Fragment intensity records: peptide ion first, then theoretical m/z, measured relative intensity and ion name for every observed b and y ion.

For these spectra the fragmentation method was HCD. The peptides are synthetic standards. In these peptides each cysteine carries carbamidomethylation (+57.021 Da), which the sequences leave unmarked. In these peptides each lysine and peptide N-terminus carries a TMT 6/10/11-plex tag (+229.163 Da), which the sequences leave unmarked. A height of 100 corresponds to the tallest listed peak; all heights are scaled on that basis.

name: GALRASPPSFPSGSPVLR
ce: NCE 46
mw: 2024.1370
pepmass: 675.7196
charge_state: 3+
moz: [120.0811, 175.1190, 287.1917, 288.2030, 314.2106, 349.7292, 358.2288, 387.2714, 393.2452, 406.7349, 441.7716, 471.3128, 484.3242, 490.2979, 533.8140, 571.3562, 607.3481, 620.8379, 627.4139, 628.3777, 655.8746, 698.4510, 699.3906, 715.4097, 727.9013, 771.4173, 785.4831, 812.4625, 959.5309, 1046.5629, 1066.6206, 1143.6157, 1213.6891, 1240.6685, 1327.7004, 1398.7375]
intensity: [59, 100, 18, 13, 26, 4, 56, 3, 11, 2, 4, 38, 22, 9, 29, 7, 24, 2, 6, 17, 3, 3, 8, 31, 8, 4, 4, 40, 6, 7, 6, 9, 4, 7, 2, 2]
label: ["imm(F)", "y1", "b1", "y2", "b4²⁺", "b5²⁺", "b2", "y3", "b6²⁺", "y8²⁺", "b7²⁺", "b3", "y4", "b8²⁺", "b9²⁺", "y5", "b10²⁺", "y12²⁺", "b4", "y6", "b11²⁺", "b5", "b12²⁺", "y7", "b13²⁺", "b14²⁺", "b6", "y8", "y9", "y10", "b9", "y11", "b10", "y12", "y13", "y14"]

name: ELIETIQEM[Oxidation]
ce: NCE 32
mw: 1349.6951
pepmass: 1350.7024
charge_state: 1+
moz: [166.0532, 295.0958, 359.2128, 423.1544, 472.2969, 585.3809, 714.4235, 815.4712, 928.5552, 1056.6139, 1185.6565]
intensity: [3, 3, 48, 3, 84, 74, 100, 100, 39, 25, 8]
label: ["y1", "y2", "b1", "y3", "b2", "b3", "b4", "b5", "b6", "b7", "b8"]

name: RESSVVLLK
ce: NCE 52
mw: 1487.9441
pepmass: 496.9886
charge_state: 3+
moz: [193.6393, 258.1606, 301.6766, 345.1926, 376.2757, 386.2713, 394.7268, 444.2610, 489.3598, 515.3139, 602.3459, 602.4438, 689.3780, 701.5123, 788.4464, 887.5148]
intensity: [14, 14, 16, 42, 100, 15, 12, 7, 65, 5, 10, 19, 31, 4, 20, 5]
label: ["b1²⁺", "b2²⁺", "b3²⁺", "b4²⁺", "y1", "b1", "b5²⁺", "b6²⁺", "y2", "b2", "b3", "y3", "b4", "y4", "b5", "b6"]

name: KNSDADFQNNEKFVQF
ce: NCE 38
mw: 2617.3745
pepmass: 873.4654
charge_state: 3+
moz: [166.0863, 294.1448, 294.2177, 351.2392, 394.7552, 452.2686, 487.7872, 545.3007, 587.4281, 618.8349, 627.8376, 682.8641, 701.4710, 739.8856, 796.9071, 861.4284, 897.5396, 903.5300, 1026.5822, 1040.0574, 1089.5941, 1113.5916, 1236.6625, 1254.6680, 1364.7211]
intensity: [5, 3, 2, 3, 2, 52, 6, 100, 6, 12, 4, 16, 3, 9, 4, 5, 4, 12, 4, 2, 17, 3, 5, 3, 2]
label: ["y1", "y2", "b1²⁺", "b2²⁺", "b3²⁺", "b4²⁺", "b5²⁺", "b6²⁺", "b1", "b7²⁺", "y8²⁺", "b8²⁺", "b2", "b9²⁺", "b10²⁺", "b11²⁺", "y5", "b4", "y6", "b12²⁺", "b6", "b13²⁺", "b7", "y8", "b8"]

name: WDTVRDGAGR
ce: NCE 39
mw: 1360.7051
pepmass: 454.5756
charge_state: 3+
moz: [175.1190, 232.1404, 303.1775, 316.1672, 360.1990, 365.7014, 416.2252, 444.2505, 473.7387, 475.2259, 501.7639, 530.2747, 531.2765, 565.7932, 594.3040, 631.3270, 632.3242, 731.3926]
intensity: [33, 3, 2, 2, 100, 2, 34, 19, 4, 23, 44, 6, 46, 2, 7, 2, 23, 6]
label: ["y1", "y2", "y3", "y6²⁺", "y4", "y7²⁺", "y8²⁺", "b5²⁺", "y9²⁺", "y5", "b6²⁺", "b7²⁺", "b2", "b8²⁺", "b9²⁺", "y6", "b3", "b4"]

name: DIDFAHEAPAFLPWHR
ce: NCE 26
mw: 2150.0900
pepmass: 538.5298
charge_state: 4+
moz: [175.1190, 298.1586, 312.1779, 354.7007, 428.2348, 454.2352, 464.7399, 498.2572, 512.2798, 526.9370, 529.2612, 564.7798, 565.2793, 573.3082, 595.3099, 613.3062, 648.8247, 680.8491, 722.3589, 778.9009, 791.4137, 855.4624, 928.4726, 1057.5151, 1128.5522]
intensity: [3, 52, 5, 6, 1, 1, 2, 10, 1, 1, 9, 36, 19, 5, 100, 4, 77, 1, 89, 20, 3, 1, 1, 2, 4]
label: ["y1", "y4²⁺", "y2", "y5²⁺", "y6²⁺", "y11³⁺", "b6²⁺", "y3", "y8²⁺", "y13³⁺", "b7²⁺", "b8²⁺", "y14³⁺", "b3", "y4", "b9²⁺", "b10²⁺", "y11²⁺", "b11²⁺", "b12²⁺", "b5", "y6", "b6", "b7", "b8"]